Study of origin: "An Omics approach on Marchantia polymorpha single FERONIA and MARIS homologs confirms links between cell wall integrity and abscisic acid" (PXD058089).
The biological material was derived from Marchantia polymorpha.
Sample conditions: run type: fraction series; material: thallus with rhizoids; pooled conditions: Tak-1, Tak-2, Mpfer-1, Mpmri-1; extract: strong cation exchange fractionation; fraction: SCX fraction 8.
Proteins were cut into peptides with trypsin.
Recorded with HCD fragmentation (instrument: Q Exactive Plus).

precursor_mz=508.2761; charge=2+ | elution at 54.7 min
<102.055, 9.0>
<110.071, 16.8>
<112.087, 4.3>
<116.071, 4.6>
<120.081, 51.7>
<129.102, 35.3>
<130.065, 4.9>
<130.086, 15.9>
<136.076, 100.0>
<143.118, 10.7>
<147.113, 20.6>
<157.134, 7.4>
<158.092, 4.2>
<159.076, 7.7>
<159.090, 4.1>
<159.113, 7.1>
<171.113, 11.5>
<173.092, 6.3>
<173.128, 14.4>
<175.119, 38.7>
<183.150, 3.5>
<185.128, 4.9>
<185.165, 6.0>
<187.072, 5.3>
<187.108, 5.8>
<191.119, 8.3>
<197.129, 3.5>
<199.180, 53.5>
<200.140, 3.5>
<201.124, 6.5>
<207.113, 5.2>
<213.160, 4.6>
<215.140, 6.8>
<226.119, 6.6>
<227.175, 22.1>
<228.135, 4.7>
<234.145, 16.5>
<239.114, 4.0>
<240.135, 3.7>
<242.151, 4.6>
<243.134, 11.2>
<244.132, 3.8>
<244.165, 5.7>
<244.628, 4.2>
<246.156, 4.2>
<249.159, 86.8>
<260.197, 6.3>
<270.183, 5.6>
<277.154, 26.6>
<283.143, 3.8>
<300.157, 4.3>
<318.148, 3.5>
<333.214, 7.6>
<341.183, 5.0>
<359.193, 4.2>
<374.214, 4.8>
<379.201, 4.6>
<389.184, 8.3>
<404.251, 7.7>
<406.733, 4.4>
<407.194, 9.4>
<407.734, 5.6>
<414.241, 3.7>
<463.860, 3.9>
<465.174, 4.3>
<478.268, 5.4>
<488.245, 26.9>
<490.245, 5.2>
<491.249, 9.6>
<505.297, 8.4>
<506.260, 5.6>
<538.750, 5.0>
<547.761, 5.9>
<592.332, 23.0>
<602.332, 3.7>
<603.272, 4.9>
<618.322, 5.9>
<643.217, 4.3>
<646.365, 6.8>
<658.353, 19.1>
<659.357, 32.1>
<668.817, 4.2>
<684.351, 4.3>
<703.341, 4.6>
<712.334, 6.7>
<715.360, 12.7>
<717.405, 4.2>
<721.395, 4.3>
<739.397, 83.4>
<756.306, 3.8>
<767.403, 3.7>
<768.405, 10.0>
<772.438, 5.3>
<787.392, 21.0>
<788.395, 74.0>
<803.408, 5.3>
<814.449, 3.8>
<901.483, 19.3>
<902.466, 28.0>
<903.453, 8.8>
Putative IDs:
  IYFSTAVSK (prob. 99%)
Precursor error: -0.9 ppm | Share of listed intensity explained: 42% | Observed mass: 1014.538 Da | Stretches of unproven order: none
Peak identities: {"147.11": "y1", "234.15": "y2", "333.21": "y3", "404.25": "y4", "505.30": "y5", "592.33": "y6", "739.40": "y7", "902.47": "y8", "277.15": "b2", "129.10": "y1-H2O", "130.09": "y1-NH3", "721.40": "y7-H2O", "249.16": "a2", "359.19": "int. STAV", "407.19": "int. FSTA", "120.08": "immonium F", "136.08": "immonium Y"}